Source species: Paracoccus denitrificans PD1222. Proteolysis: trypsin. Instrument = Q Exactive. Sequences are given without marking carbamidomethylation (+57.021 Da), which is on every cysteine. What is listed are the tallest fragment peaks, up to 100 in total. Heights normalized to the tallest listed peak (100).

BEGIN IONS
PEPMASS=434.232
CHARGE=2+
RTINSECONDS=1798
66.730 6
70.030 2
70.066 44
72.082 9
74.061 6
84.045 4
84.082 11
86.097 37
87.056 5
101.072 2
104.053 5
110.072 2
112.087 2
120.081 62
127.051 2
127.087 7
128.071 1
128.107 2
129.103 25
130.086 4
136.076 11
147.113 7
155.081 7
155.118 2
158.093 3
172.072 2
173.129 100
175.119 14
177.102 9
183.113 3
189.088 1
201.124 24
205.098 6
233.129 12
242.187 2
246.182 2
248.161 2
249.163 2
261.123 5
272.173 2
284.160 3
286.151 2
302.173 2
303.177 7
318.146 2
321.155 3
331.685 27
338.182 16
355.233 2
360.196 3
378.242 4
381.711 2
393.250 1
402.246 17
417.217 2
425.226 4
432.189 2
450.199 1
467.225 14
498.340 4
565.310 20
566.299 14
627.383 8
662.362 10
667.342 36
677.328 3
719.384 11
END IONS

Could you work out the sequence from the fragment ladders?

The precursor has m/z 434.232 and charge 2+, which gives a neutral mass of 866.449 Da.

For the y series, read from the C-terminus and start from water plus a proton (19.018):
y1 175.119: +156.101 = R
y2 338.182: +163.063 = Y
y3 467.225: +129.043 = E
y4 566.299: +99.074 = V
y5 667.342: +101.043 = T
Gap between the last y ion and the whole peptide (MH+): 200.11 = a gap (could be L/I + S, or T + V, in either order)

b series read N-terminus first; origin at a proton (1.007):
b2 201.124: +200.117 = a gap (could be L/I + S, or T + V, in either order)
b3 302.173: +101.049 = T

From these steps alone: {200.117}TVEYR.

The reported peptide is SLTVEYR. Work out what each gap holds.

The gap of 200.117 is SL, calculated 200.116.
The whole peptide comes to 866.450 Da, against 866.449 measured.

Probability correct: 0.99
Fragment matches: 173.129 a2 | 86.097 L/I immonium | 667.342 y5 | 201.124 b2 | 338.182 y2 | 175.119 y1 | 467.225 y3 | 566.299 y4 | 136.076 Y immonium | 72.082 V immonium | 74.061 T immonium | 84.045 E-H2O immonium | 425.226 parent-H2O++ | 158.093 y1-NH3 | 183.113 b2-H2O | 284.160 b3-H2O | 321.155 y2-NH3 | 381.711 y6-H2O++ | 112.087 R-NH3 immonium | 302.173 b3 | 450.199 y3-NH3